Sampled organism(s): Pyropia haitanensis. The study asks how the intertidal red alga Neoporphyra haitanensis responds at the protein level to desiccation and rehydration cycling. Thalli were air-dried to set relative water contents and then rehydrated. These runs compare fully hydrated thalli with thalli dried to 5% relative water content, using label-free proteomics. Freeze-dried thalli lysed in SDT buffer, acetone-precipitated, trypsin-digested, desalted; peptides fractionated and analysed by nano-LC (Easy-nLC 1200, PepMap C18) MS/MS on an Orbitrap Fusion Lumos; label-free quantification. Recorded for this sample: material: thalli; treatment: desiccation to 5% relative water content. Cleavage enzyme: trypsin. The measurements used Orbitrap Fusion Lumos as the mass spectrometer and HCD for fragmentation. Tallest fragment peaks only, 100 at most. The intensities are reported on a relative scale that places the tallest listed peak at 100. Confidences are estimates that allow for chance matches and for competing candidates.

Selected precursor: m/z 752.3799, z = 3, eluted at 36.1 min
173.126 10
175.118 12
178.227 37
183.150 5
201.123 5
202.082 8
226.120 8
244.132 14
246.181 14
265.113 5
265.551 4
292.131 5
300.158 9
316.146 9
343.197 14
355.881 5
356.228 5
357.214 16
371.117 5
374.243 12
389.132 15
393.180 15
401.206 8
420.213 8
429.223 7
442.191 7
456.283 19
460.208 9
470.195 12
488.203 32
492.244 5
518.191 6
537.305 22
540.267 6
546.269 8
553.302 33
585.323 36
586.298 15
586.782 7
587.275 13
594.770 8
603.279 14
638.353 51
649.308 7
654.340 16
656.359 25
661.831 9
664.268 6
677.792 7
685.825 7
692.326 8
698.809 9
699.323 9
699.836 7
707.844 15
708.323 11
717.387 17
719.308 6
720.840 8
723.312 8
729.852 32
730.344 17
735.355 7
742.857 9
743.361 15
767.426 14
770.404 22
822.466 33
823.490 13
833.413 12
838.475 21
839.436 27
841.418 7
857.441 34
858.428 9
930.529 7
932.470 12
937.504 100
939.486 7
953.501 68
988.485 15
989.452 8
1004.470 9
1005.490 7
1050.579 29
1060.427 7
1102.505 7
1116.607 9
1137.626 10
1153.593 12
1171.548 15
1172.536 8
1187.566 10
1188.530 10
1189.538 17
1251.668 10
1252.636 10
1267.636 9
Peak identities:
- y2, 246.181
- y3, 374.243
- y4, 537.305
- y5, 638.353
- y7, 822.466
- y8, 937.504
- y9, 1050.579
- y10, 1137.626
- y11, 1251.668
- y13²⁺, 743.361
- b2, 244.132
- b3, 343.197
- b4, 456.283
- b5, 585.323
- b6, 656.359
- b7, 770.404
- b8, 857.441
- b8²⁺, 429.223
- b9, 1004.470
- b11²⁺, 603.279
- b18²⁺, 1005.490
- y3-H2O, 356.228
- y3-NH3, 357.214
- b2-H2O, 226.120
- b8-H2O, 839.436
- b8-H2O²⁺, 420.213
- b11-NH3, 1188.530
- b11-NH3²⁺, 594.770
- b13-H2O²⁺, 708.323
- int. SI, 201.123
- int. NS, 202.082
- int. YQ, 292.131
- int. IDA, 300.158
- int. TYQ, 393.180
- int. DAIT, 401.206
- int. TYQV, 492.244
Suggested sequence: KDVLEANSM[Oxidation]NSIDAITYQVK
Posterior probability: 99%
Elemental formula: C96H159N25O35S
Calculated mass: 2254.1151 Da
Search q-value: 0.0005
From protein: Cytochrome c6 (petJ, M9PRP8)